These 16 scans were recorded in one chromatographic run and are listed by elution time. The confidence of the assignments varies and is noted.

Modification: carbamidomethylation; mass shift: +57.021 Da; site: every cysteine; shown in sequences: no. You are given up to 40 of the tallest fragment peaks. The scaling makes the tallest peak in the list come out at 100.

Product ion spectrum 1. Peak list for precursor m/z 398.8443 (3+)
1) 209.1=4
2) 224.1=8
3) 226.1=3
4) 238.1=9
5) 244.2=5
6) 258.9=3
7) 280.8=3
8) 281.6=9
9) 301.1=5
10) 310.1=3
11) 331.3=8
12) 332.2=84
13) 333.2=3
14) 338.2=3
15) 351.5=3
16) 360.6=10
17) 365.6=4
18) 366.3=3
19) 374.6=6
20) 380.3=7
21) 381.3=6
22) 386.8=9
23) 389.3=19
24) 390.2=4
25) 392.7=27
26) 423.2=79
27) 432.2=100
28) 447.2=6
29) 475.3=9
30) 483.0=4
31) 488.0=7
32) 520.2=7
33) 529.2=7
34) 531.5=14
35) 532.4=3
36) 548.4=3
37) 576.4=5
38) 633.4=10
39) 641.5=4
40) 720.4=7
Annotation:
m/z 332.2: y2
m/z 447.2: y3
m/z 576.4: y4
m/z 633.4: y5
m/z 720.4: y6
m/z 360.6: y6^2
m/z 209.1: b2
m/z 338.2: b3
m/z 475.3: b4
m/z 238.1: b4^2
m/z 281.6: b5^2
m/z 432.2: b8^2
m/z 423.2: b8-H2O^2
Best hit: HAEHSGEDFR[Label:13C(6)15N(4)]
Conf.: 99%
Bond coverage: 7 of 9
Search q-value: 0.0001

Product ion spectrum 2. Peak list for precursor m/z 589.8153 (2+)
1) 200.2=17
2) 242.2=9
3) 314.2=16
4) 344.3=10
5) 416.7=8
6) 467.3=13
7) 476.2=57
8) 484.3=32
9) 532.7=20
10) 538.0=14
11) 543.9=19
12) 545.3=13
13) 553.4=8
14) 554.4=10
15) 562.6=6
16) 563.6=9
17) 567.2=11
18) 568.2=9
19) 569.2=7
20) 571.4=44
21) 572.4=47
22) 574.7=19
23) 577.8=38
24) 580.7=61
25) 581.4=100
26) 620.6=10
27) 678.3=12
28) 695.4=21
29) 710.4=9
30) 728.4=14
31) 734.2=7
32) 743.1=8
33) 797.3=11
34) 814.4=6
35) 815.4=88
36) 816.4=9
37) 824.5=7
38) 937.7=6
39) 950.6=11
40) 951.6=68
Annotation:
m/z 242.2: y2
m/z 484.3: y4
m/z 728.4: y6
m/z 815.4: y7
m/z 951.6: y8
m/z 476.2: y8^2
m/z 532.7: y9^2
m/z 695.4: b6
m/z 824.5: b7
m/z 937.7: b8
m/z 710.4: y6-H2O
m/z 797.3: y7-H2O
m/z 678.3: b6-NH3
m/z 200.2: a2
m/z 467.3: y4-NH3 or y8-H2O^2
m/z 580.7: parent-H2O^2
m/z 816.4: y7 13C
Best hit: NIK[Label:13C(6)15N(2)]SEDEISK[Label:13C(6)15N(2)]
Conf.: 99%
Bond coverage: 7 of 9
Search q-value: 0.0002

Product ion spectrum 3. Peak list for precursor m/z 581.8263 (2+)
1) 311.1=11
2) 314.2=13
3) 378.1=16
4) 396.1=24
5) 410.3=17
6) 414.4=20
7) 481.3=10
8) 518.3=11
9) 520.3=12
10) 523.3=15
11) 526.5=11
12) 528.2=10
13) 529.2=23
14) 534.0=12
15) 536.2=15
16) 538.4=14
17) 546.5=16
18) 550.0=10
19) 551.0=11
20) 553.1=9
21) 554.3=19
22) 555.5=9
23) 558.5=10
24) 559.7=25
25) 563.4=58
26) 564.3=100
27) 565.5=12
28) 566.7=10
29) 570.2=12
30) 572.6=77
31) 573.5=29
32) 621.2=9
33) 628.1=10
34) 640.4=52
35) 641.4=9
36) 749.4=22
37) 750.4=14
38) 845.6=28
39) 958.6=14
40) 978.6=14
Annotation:
m/z 414.4: y3
m/z 640.4: y5
m/z 538.4: y9^2
m/z 523.3: b5
m/z 749.4: b7
m/z 978.6: b9
m/z 572.6: parent-H2O^2
m/z 641.4: y5 13C
m/z 750.4: b7 13C
Best hit: SVIGR[Label:13C(6)15N(4)]PETQR[Label:13C(6)15N(4)]
Conf.: 98%
Bond coverage: 4 of 9
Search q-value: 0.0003

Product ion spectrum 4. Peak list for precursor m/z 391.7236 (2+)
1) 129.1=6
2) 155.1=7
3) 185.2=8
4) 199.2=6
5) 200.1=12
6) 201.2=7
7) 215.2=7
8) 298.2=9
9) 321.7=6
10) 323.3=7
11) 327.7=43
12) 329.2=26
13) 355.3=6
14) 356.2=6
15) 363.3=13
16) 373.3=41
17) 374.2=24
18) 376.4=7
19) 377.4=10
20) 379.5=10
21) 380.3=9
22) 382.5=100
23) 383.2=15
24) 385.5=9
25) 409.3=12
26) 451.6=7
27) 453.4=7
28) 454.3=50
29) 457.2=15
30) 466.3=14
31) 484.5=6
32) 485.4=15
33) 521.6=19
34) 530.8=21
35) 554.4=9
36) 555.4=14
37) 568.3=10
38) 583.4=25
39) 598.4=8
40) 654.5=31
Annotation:
m/z 185.2: y1
m/z 298.2: y2
m/z 454.3: y4
m/z 583.4: y5
m/z 654.5: y6
m/z 327.7: y6^2
m/z 363.3: y7^2
m/z 129.1: b2
m/z 200.1: b3
m/z 329.2: b4
m/z 485.4: b6
m/z 598.4: b7
m/z 380.3: y3-NH3
m/z 382.5: parent-H2O^2
Best hit: GAAEGVIR[Label:13C(6)15N(4)]
Conf.: 99%
Bond coverage: 6 of 7
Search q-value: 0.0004

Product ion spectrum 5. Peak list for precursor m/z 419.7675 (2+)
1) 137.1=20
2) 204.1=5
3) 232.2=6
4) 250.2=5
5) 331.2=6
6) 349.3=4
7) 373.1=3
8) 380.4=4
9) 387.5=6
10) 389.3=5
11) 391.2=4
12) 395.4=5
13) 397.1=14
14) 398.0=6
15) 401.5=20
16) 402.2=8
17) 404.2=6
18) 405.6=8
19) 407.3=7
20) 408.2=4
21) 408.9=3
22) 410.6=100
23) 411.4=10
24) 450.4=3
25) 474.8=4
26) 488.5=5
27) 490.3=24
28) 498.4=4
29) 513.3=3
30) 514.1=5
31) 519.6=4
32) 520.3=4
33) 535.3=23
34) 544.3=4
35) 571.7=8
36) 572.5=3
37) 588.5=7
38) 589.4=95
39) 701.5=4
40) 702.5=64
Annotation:
m/z 389.3: y3
m/z 490.3: y4
m/z 589.4: y5
m/z 702.5: y6
m/z 250.2: b2
m/z 349.3: b3
m/z 450.4: b4
m/z 232.2: b2-H2O
m/z 410.6: parent-H2O^2
Best hit: K[Label:13C(6)15N(2)]IVTFGR[Label:13C(6)15N(4)]
Conf.: 99%
Bond coverage: 4 of 6
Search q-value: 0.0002

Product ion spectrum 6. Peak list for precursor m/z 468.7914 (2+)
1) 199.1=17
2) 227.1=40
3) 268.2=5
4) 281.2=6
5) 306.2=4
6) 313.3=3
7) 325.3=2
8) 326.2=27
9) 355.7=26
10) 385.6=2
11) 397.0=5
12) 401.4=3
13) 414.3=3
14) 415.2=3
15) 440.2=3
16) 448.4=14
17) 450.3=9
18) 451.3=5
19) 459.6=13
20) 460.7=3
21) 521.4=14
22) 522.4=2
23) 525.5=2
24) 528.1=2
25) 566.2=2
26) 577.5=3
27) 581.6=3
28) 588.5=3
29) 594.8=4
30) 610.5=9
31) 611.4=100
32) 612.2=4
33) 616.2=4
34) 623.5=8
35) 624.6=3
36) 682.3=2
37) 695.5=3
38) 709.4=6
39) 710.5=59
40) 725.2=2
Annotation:
m/z 611.4: y5
m/z 710.5: y6
m/z 355.7: y6^2
m/z 227.1: b2
m/z 326.2: b3
m/z 623.5: b6
m/z 199.1: a2
m/z 459.6: parent-H2O^2
m/z 612.2: y5 13C
m/z 624.6: b6 13C
Best hit: LIVPSIER[Label:13C(6)15N(4)]
Conf.: 45%
Not ruled out: something unlisted 55%

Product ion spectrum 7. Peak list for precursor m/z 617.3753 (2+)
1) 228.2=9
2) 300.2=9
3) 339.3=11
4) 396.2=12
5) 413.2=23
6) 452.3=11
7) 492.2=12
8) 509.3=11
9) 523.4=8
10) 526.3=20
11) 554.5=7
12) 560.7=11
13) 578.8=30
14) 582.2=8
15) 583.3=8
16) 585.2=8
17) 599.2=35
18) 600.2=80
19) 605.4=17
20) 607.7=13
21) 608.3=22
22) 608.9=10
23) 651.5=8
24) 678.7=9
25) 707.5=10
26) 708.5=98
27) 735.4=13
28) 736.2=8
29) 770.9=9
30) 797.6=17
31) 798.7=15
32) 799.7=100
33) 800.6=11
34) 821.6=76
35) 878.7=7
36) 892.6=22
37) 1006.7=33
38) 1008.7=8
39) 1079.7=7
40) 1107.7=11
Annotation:
m/z 339.3: y3
m/z 452.3: y4
m/z 523.4: y5
m/z 651.5: y6
m/z 708.5: y7
m/z 821.6: y8
m/z 892.6: y9
m/z 1006.7: y10
m/z 228.2: b2
m/z 413.2: b4
m/z 526.3: b5
m/z 583.3: b6
m/z 1008.7: b10
m/z 1079.7: b11
m/z 396.2: b4-NH3
m/z 509.3: b5-NH3
m/z 878.7: b9-NH3
m/z 608.3: parent-H2O^2
Best hit: INNALGQALLAK[Label:13C(6)15N(2)]
Conf.: 95%
Bond coverage: 10 of 11
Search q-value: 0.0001

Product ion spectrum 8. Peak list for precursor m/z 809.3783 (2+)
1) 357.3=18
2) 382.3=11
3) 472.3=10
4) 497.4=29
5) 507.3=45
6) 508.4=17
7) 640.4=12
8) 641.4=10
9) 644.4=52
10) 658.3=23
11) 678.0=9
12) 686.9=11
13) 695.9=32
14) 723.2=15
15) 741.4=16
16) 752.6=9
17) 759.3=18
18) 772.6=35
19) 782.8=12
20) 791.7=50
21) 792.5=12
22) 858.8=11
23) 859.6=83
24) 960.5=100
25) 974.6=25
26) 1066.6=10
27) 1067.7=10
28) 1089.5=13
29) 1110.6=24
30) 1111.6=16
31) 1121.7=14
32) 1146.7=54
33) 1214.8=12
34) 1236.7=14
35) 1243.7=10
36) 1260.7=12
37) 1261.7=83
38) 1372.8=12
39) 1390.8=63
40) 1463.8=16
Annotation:
m/z 382.3: y3
m/z 497.4: y4
m/z 644.4: y5
m/z 772.6: y6
m/z 859.6: y7
m/z 960.5: y8
m/z 1146.7: y10
m/z 1261.7: y11
m/z 1390.8: y12
m/z 695.9: y12^2
m/z 752.6: y13^2
m/z 357.3: b3
m/z 472.3: b4
m/z 658.3: b6
m/z 759.3: b7
m/z 974.6: b9
m/z 1121.7: b10
m/z 1236.7: b11
m/z 1463.8: b13
m/z 1243.7: y11-H2O
m/z 1372.8: y12-H2O
m/z 686.9: y12-H2O^2
m/z 640.4: b6-H2O
m/z 741.4: b7-H2O
Best hit: NLEDGETSQFDNLK[Label:13C(6)15N(2)]
Conf.: 99%
Bond coverage: 11 of 13
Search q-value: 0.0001

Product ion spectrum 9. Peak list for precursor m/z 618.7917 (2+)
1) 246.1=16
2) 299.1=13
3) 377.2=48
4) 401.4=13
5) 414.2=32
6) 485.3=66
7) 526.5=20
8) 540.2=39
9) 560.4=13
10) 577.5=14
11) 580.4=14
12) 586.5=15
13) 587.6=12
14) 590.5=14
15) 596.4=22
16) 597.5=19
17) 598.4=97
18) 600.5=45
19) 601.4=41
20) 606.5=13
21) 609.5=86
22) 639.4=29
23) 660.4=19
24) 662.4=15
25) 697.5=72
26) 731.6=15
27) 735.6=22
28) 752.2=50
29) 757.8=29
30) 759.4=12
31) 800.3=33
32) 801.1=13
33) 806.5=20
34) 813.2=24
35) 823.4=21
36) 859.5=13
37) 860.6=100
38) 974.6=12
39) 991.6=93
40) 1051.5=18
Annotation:
m/z 299.1: y2
m/z 414.2: y3
m/z 485.3: y4
m/z 598.4: y5
m/z 697.5: y6
m/z 860.6: y7
m/z 991.6: y8
m/z 246.1: b2
m/z 377.2: b3
m/z 540.2: b4
m/z 639.4: b5
m/z 823.4: b7
m/z 580.4: y5-H2O
m/z 974.6: y8-NH3
m/z 609.5: parent-H2O^2
Best hit: NMMYVLADNR[Label:13C(6)15N(4)]
Conf.: 99%
Bond coverage: 7 of 9
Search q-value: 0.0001

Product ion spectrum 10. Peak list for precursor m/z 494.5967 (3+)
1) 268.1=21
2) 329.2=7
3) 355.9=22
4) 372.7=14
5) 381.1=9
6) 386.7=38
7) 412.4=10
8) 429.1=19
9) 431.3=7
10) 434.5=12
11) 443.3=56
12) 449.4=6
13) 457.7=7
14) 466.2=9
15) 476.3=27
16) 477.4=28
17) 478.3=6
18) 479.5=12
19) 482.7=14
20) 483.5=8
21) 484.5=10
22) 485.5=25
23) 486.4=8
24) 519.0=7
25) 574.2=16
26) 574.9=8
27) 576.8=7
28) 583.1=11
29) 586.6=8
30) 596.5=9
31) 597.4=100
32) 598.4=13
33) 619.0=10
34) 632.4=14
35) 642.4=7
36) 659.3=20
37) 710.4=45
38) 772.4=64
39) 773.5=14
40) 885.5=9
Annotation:
m/z 268.1: y2
m/z 597.4: y5
m/z 710.4: y6
m/z 355.9: y6^2
m/z 412.4: y7^2
m/z 659.3: b6
m/z 772.4: b7
m/z 386.7: b7^2
m/z 885.5: b8
m/z 443.3: b8^2
m/z 434.5: b8-H2O^2
m/z 598.4: y5 13C
m/z 773.5: b7 13C
Best hit: EHTGAYLIVDDLK[Label:13C(6)15N(2)]
Conf.: 80%
Not ruled out: something unlisted 20%

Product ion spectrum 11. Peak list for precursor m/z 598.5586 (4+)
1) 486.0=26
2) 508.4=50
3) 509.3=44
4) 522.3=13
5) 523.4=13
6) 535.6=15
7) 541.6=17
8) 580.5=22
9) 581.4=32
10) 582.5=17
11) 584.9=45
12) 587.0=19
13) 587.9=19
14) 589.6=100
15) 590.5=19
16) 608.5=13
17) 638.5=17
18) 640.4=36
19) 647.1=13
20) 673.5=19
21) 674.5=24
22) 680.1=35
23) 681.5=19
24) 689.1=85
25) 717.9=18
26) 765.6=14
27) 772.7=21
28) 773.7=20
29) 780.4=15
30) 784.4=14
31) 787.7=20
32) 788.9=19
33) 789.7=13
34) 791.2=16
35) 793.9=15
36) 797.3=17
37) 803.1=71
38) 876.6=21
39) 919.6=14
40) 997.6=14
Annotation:
m/z 640.4: y6
m/z 508.4: y9^2
m/z 638.5: b12^2
m/z 689.1: b13^2
m/z 803.1: b15^2
m/z 876.6: b16^2
m/z 584.9: b16^3
m/z 680.1: b13-H2O^2
Best hit: LGIVHTPHGSFETPMFMPVGTK[Label:13C(6)15N(2)]
Conf.: 90%
Bond coverage: 4 of 21
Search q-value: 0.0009

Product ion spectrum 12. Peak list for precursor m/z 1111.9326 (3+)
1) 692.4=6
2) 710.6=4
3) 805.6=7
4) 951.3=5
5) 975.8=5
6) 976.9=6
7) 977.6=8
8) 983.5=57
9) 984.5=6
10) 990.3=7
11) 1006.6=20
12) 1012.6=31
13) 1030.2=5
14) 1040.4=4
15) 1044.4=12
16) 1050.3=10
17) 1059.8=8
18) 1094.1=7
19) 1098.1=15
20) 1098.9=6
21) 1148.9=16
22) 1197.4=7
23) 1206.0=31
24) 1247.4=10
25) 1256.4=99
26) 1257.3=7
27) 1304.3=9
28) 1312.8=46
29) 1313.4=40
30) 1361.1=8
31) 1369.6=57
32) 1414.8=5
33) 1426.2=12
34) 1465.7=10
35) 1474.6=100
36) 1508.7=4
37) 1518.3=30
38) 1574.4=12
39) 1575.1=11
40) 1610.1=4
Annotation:
m/z 975.8: y9
m/z 1040.4: y19^2
m/z 1098.1: y20^2
m/z 1148.9: y21^2
m/z 1206.0: y22^2
m/z 1256.4: y23^2
m/z 1312.8: y24^2
m/z 1369.6: y25^2
m/z 1426.2: y26^2
m/z 1474.6: y27^2
m/z 983.5: y27^3
m/z 1012.6: y28^3
m/z 1574.4: y29^2
m/z 1050.3: y29^3
m/z 710.6: b7
m/z 1247.4: y23-H2O^2
m/z 1508.7: y28-H2O^2
m/z 1006.6: y28-H2O^3 or y28-NH3^3
m/z 1465.7: y27-NH3^2 or y27-H2O^2
Best hit: SVISPIIITNTDQAASINIYDENAVIK[Label:13C(6)15N(2)]GETK[Label:13C(6)15N(2)]
Conf.: 90%
Bond coverage: 12 of 30
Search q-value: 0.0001

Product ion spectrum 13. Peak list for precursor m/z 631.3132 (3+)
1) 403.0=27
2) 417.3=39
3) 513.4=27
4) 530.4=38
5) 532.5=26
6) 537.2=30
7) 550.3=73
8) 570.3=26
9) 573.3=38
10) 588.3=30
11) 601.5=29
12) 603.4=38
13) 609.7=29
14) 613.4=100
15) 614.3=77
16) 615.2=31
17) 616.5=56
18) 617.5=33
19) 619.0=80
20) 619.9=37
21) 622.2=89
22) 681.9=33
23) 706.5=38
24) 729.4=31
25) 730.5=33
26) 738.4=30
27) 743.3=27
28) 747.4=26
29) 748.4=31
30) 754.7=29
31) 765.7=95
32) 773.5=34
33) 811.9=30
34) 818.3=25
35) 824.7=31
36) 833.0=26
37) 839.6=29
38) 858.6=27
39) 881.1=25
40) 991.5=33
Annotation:
m/z 417.3: y3
m/z 530.4: y4
m/z 601.5: y5
m/z 729.4: y6
m/z 858.6: y7
m/z 573.3: y10^2
m/z 537.2: b4
m/z 747.4: b6
m/z 681.9: b12^2
m/z 738.4: b13^2
m/z 811.9: b14^2
m/z 513.4: y4-NH3
m/z 881.1: y15-H2O^2
Best hit: IYEMPLSAEEQALFDK[Label:13C(6)15N(2)]
Conf.: 90%
Bond coverage: 8 of 15
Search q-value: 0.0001

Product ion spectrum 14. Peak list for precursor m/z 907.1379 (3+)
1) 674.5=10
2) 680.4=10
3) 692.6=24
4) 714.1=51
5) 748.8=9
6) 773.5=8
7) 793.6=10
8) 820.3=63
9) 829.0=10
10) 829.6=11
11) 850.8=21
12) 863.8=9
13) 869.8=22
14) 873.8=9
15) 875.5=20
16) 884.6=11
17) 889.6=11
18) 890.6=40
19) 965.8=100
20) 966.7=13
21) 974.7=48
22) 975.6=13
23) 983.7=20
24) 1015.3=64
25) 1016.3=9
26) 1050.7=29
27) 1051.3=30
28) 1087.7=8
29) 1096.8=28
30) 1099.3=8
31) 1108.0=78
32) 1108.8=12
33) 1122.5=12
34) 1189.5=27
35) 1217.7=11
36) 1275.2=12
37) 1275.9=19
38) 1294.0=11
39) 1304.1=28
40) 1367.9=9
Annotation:
m/z 692.6: y5
m/z 974.7: y8
m/z 1087.7: y9
m/z 714.1: y12^2
m/z 820.3: y14^2
m/z 965.8: y16^2
m/z 1015.3: y17^2
m/z 1050.7: y18^2
m/z 1108.0: y19^2
m/z 1189.5: y20^2
m/z 1217.7: y21^2
m/z 1275.2: y22^2
m/z 850.8: y22^3
m/z 1304.1: y23^2
m/z 869.8: y23^3
m/z 873.8: b16^2
m/z 773.5: b8-NH3
m/z 674.5: b7-NH3 or y5-H2O
m/z 975.6: y8 13C
Best hit: LGN[Deamidated]GYNAVYQPDPNKLPNAVFWLK
Conf.: 30%
Not ruled out: LGNGYN[Deamidated]AVYQPDPNKLPNAVFWLK 25%; LGNGYNAVYQPDPN[Deamidated]KLPNAVFWLK 25%; LGNGYNAVYQ[Deamidated]PDPNKLPNAVFWLK 10%
Too few site-determining ions to place the modification firmly.

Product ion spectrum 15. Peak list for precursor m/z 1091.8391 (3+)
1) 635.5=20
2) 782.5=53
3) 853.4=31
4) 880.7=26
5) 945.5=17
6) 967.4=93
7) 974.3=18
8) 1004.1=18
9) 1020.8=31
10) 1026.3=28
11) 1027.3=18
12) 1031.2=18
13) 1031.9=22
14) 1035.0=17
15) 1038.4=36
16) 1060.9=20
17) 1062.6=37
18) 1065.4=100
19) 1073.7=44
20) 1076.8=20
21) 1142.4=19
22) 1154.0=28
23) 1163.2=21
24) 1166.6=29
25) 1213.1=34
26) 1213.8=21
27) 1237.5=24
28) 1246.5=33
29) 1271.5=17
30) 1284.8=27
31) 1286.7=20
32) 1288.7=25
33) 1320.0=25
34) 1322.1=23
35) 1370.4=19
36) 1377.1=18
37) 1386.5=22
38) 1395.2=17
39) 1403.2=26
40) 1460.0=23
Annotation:
m/z 782.5: y6
m/z 853.4: y7
m/z 967.4: y8
m/z 1038.4: y9
m/z 1166.6: y10
m/z 1288.7: b10
m/z 1154.0: b20^2
m/z 1246.5: b22^2
m/z 1320.0: b23^2
m/z 1237.5: y11 or b22-H2O^2
Best hit: LFEK[Label:13C(6)15N(2)]EEEDLFTAFAEDNAQANAFTSFDR[Label:13C(6)15N(4)]
Conf.: 90%
Bond coverage: 7 of 27
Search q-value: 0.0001

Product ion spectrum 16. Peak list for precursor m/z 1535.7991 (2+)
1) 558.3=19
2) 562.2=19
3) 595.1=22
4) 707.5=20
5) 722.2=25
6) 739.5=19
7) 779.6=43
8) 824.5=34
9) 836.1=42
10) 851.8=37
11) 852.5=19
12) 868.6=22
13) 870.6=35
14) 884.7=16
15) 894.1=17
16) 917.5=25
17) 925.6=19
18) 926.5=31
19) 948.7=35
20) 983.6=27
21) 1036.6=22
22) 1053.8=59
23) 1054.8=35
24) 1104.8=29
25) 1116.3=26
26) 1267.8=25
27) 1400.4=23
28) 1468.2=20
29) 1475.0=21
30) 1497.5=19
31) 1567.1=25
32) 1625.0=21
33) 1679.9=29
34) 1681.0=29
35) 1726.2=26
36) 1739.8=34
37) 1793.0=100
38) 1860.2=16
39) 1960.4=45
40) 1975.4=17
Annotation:
m/z 1726.2: y15
m/z 1960.4: y17
m/z 824.5: b7
m/z 1793.0: b16
Best hit: DADYVFLGTKPHDFDALATRIKPHITK at M+1
Conf.: 40%
Not ruled out: something unlisted 60%

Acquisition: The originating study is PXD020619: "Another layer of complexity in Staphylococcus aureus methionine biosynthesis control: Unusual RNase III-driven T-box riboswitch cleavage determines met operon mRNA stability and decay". Species sampled: Staphylococcus aureus subsp. aureus str. Newman. For digestion, trypsin was used. Fragmentation method: CID. Fragment tolerance: 0.5 m/z.